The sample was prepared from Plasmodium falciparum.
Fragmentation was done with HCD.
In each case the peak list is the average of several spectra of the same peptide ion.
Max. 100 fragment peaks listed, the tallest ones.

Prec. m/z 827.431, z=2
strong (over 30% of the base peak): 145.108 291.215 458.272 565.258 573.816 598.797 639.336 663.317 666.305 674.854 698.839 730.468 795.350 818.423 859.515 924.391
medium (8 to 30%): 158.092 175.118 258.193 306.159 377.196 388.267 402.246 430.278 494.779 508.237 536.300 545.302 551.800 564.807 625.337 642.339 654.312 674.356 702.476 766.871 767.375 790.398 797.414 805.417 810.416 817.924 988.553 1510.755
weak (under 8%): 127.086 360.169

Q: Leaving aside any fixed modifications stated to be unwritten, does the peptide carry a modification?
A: Reportable modification: yes; an iTRAQ 4-plex tag on the N-terminus and an iTRAQ 4-plex tag on K4.

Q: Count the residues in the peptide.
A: Residues: 12.

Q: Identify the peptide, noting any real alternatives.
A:
  [iTRAQ4plex]-LAEK[iTRAQ4plex]EETGMAMR [0.99]

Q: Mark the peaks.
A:
mz,ion
145.108,intact tag
158.092,y1-NH3
175.118,y1
258.193,b1
306.159,y2
360.169,y3-NH3
377.196,y3
402.246,internal EK[iTRAQ4plex]
430.278,a3
458.272,b3
494.779,b6(2+)
508.237,y4
536.300,b7-H2O(2+)
545.302,b7(2+)
564.807,b8-H2O(2+)
565.258,y5
573.816,b8(2+)
598.797,y9(2+)
639.336,b9(2+)
654.312,y10-H2O(2+)
663.317,y10(2+)
666.305,y6
674.854,b10(2+)
698.839,y11(2+)
702.476,a4
730.468,b4
795.350,y7
818.423,parent-H2O(2+)
859.515,b5
924.391,y8
988.553,b6

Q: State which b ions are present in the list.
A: b1, b3, b4, b5, b6, b7, b8, b9 and b10.

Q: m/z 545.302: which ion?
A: m/z: 545.302 | Ion: b7(2+) | Description: the first 7 residues (LAEKEET), charge 2+

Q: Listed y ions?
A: y1, y2, y3, y4, y5, y6, y7, y8, y9, y10 and y11.